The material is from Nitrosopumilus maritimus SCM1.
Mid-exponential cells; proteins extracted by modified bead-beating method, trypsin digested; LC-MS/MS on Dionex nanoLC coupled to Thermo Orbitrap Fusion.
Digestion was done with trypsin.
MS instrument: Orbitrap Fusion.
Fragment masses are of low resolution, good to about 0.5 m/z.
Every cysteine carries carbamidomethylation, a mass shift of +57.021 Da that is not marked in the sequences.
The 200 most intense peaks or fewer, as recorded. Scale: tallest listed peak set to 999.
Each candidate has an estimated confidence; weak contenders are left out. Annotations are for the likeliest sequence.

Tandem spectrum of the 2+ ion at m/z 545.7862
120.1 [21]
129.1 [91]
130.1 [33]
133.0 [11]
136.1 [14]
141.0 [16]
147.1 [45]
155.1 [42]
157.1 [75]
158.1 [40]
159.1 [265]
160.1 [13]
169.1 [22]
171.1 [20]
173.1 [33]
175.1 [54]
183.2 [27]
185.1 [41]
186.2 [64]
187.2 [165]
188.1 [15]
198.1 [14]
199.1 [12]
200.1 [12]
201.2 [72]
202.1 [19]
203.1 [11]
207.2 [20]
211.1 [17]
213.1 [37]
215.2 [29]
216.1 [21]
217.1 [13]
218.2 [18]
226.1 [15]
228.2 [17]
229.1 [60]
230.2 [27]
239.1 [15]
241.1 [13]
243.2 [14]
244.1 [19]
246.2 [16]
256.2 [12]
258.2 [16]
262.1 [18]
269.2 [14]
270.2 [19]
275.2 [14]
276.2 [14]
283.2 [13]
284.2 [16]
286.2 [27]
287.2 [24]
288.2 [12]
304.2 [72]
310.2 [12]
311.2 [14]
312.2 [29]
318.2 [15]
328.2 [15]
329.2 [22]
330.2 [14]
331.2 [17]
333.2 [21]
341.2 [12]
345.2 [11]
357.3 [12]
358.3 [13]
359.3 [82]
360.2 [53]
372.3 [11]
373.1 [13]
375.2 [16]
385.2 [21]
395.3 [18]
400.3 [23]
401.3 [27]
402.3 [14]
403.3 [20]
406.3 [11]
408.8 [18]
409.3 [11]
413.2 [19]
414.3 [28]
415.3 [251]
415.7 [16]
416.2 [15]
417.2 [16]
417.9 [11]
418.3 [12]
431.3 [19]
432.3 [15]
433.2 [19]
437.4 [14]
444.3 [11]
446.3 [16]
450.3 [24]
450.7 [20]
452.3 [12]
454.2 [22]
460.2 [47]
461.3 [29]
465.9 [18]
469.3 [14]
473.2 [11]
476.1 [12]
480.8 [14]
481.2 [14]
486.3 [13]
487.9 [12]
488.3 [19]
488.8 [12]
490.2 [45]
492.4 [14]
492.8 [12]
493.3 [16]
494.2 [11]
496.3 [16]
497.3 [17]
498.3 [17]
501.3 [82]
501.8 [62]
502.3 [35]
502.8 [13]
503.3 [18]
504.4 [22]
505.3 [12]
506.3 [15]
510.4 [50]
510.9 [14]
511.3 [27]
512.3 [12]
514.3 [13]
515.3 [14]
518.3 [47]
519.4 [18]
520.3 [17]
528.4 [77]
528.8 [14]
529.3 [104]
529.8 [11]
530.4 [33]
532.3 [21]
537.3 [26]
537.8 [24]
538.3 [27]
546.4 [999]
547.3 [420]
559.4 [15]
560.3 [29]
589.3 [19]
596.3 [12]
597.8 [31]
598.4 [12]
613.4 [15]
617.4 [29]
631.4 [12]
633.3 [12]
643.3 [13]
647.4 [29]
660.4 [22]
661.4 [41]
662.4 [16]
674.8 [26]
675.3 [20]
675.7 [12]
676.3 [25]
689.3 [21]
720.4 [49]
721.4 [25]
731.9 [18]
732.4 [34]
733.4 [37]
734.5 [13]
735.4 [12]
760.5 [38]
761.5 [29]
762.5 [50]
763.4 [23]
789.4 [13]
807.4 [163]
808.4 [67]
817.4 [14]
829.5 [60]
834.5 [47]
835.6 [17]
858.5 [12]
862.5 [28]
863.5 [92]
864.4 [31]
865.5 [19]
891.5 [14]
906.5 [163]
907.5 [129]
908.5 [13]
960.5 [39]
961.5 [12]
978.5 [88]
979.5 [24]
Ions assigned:
147.1: y1+ +K
262.1: y2+ +D
359.3: y3+ +P
460.2: y4+ +T
559.4: y5+ +V
660.4: y6+ +T
862.5: y8+ +TT
229.1: b2+ +ID
431.3: b4+ +TT
532.3: b5+ +T
631.4: b6+ +V
732.4: b7+ +T
829.5: b8+ +P
129.1: y1-H2O+
211.1: b2-H2O+
312.2: b3-H2O+
413.2: b4-H2O+
613.4: b6-H2O+
201.2: a2+
Leading candidate: IDTTTVTPDK, probability 0.90
Modified residues: none; Elemental formula: C46H79N11O19; Theoretical neutral mass: 1089.5554 Da; Precursor mass error: +2.3 ppm; Matched intensity: 10%; Source protein: Peptidase S8 and S53 subtilisin kexin sedolisin (Nmar_0393, A9A590); Residues: 580-589; Order not shown by the fragments: I1-D2